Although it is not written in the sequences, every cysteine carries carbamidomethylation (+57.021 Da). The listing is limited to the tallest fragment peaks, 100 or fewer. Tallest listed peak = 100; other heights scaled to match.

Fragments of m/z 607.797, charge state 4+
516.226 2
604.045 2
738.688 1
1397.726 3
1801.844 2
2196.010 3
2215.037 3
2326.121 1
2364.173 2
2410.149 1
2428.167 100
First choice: TLQHFPCM[+15.9949]PSHWLWGHHLK, 60%
Observed mass: 2427.159 Da
Assignments: 2428.167: precursor+, 2196.010: y17-H2O+, 1397.726: y11+, 1801.844: y14+, 516.226: b8++, 738.688: y17+++

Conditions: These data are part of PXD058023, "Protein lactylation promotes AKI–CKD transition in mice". Sample source (organism): Mus musculus. Sample details: material: kidney. Protein digestion was performed with trypsin. Mass spectrometer: timsTOF Pro. Note that fragments of known charge are reported as if singly charged.